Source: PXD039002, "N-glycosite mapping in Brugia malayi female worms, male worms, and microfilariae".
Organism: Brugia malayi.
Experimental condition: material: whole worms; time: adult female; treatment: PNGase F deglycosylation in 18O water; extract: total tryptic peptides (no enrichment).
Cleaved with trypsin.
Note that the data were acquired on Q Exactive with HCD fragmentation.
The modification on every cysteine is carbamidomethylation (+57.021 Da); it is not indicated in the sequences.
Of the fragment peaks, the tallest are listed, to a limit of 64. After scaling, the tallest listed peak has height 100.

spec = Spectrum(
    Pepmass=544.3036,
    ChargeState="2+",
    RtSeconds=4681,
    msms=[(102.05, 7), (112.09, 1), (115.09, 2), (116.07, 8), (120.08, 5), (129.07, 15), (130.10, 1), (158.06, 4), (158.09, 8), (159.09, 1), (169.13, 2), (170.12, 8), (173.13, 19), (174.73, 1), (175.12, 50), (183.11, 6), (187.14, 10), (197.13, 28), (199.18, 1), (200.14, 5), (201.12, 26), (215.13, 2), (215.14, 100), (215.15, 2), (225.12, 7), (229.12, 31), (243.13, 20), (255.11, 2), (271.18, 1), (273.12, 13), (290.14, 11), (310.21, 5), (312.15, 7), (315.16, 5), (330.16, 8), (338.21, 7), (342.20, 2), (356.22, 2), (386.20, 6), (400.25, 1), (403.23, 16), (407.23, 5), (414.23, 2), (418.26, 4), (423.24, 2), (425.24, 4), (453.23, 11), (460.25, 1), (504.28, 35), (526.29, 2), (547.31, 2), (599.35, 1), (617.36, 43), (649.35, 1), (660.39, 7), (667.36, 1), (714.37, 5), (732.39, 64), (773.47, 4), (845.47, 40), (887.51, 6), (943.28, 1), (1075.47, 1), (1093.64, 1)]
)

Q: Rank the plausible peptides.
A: EIIDLTLDR
P(correct): 99%

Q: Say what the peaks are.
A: [(102.05, "a1"), (112.09, "imm(R-NH3)"), (158.09, "y1-NH3"), (175.12, "y1"), (201.12, "internal ID-CO"), (215.14, "a2"), (225.12, "b2-H2O"), (229.12, "internal ID"), (243.13, "b2"), (273.12, "y2-NH3"), (290.14, "y2"), (312.15, "internal DLT-H2O"), (330.16, "internal DLT"), (338.21, "b3-H2O"), (342.20, "internal IID"), (356.22, "b3"), (386.20, "y3-NH3"), (403.23, "y3"), (414.23, "y7-H2O²⁺"), (423.24, "y7²⁺"), (453.23, "b4-H2O"), (504.28, "y4"), (599.35, "y5-H2O"), (617.36, "y5"), (667.36, "b6-H2O"), (714.37, "y6-H2O"), (732.39, "y6"), (845.47, "y7")]

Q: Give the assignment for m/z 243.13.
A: At m/z 243.13: b2, corresponding to the first 2 residues (EI), charge 1+.